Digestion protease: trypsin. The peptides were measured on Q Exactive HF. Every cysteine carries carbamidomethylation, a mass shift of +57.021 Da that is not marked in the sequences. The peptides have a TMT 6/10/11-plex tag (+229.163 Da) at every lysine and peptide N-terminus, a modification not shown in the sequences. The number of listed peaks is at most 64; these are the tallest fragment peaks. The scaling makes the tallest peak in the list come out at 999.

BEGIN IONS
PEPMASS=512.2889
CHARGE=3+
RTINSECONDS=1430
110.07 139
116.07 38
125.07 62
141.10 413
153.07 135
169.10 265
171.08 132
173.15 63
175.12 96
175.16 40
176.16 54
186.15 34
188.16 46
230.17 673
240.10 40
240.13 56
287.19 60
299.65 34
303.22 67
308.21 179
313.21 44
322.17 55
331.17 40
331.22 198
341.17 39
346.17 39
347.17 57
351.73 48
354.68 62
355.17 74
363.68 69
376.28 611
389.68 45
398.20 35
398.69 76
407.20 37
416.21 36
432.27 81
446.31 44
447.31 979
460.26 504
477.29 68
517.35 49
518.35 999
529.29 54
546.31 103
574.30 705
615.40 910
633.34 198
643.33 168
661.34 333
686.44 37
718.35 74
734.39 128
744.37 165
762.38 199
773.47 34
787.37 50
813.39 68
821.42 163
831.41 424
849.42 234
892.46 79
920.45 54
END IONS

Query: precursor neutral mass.
In daltons, 1533.845, from (m/z − 1.00728) × 3.

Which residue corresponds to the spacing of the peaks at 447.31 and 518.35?
The residue matching the gap of 71.04 is alanine (A), residue mass 71.04.

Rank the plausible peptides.
1) TENSTSAPAAK: 0.99

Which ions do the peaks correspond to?
376.28 is y1, 447.31 is y2, 518.35 is y3, 615.40 is y4, 308.21 is y4²⁺, 686.44 is y5, 773.47 is y6, 331.22 is b1, 460.26 is b2, 574.30 is b3, 661.34 is b4, 762.38 is b5, 849.42 is b6, 920.45 is b7, 529.29 is y9-H2O²⁺, 643.33 is b4-H2O, 744.37 is b5-H2O, 831.41 is b6-H2O, 303.22 is a1, 432.27 is a2, 546.31 is a3, 633.34 is a4, 734.39 is a5, 821.42 is a6, 892.46 is a7, 141.10 is internal AP-CO, 169.10 is internal AP, 240.13 is internal APA, 230.17 is cleaved tag

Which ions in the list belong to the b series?
b1, b2, b3, b4, b5, b6 and b7.

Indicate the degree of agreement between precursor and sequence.
Error +2.9 ppm vs. calculated m/z 512.2874.

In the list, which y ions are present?
y1, y2, y3, y4, y5 and y6.

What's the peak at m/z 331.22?
The peak at m/z 331.22 is assigned to b1, which represents the first residue (T), charge 1+.